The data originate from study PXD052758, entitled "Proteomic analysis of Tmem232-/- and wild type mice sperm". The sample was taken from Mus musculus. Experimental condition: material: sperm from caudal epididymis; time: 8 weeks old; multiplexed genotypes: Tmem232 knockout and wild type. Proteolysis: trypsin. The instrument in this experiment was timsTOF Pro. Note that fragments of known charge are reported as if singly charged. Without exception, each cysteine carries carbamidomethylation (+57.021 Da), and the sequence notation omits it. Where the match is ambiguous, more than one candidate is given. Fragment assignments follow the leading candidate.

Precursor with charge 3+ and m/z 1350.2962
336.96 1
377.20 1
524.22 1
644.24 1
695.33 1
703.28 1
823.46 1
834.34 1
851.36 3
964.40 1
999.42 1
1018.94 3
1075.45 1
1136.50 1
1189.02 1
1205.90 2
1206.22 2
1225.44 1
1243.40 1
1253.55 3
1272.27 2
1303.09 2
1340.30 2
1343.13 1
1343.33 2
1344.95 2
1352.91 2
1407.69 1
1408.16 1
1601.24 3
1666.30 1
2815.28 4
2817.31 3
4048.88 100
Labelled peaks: 377.20 = y3+, 1189.02 = y20++, 1253.55 = y21++, 1303.09 = y22++, 2815.28 = y24+, 1408.16 = y24++, 851.36 = b7+, 834.34 = b7-NH3+, 4048.88 = prec+
Best match: YASICQQNGIVPIVEPEILPDGDHDLSCCQ(deam)YVTEK (long shot)